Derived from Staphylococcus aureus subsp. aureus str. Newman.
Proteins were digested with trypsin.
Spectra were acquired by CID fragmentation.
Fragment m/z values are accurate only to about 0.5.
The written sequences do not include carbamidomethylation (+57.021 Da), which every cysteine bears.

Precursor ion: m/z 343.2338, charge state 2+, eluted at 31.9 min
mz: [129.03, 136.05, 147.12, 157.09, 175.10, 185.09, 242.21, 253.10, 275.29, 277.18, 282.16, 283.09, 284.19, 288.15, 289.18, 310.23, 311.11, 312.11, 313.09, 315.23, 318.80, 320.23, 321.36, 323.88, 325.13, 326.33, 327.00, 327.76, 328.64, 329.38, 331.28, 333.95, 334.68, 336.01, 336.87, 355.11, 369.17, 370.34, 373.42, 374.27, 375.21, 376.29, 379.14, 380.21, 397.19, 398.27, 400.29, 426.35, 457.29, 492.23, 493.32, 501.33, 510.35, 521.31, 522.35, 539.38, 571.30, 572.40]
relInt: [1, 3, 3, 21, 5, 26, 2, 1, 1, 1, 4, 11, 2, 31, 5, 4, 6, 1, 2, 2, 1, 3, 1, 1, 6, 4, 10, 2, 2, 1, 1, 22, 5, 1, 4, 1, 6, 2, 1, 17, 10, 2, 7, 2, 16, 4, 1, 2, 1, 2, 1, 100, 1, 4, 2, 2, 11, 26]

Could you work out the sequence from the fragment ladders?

Converting the precursor at m/z 343.2338 (2+) to neutral mass gives 684.453 Da.

From a start of water plus a proton (19.018), the y ions read from the C-terminal end:
y1 147.12: +128.10 = K/Q
y? 501.33: +354.21 = an unresolved gap
y? 572.40: +71.07 = A
Gap between the last y ion and the whole peptide (MH+): 113.06 = L/I

Take a proton (1.007) as the start and read the b series from the N-terminus:
b2 185.09: +184.08 = a gap consistent with A + L/I, or P + S
b? 313.09: +128.00 = a gap consistent with K/Q, or A + G
From the end of the b ladder to the whole peptide (MH+, less water): 354.36 = an unresolved gap

b 313.09 plus y 147.12 differs from the neutral mass plus two protons by 226.26 = a gap consistent with E + P, or L/I + L/I

What the steps support is LA[gap 128.00][gap 226.26](K/Q); they leave the rest open. I and L are not distinguished.

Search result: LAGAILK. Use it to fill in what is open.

GA weighs 128.059, for the gap of 128.00.
IL weighs 226.168, for the gap of 226.26.
Calculated mass 684.453 Da; observed 684.453 Da.

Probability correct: 98%
Fragment annotation: 147.12 y1, 157.09 a2, 185.09 b2, 313.09 b4, 501.33 y5, 521.31 b6-H2O, 522.35 b6-H2O M+1, 572.40 y6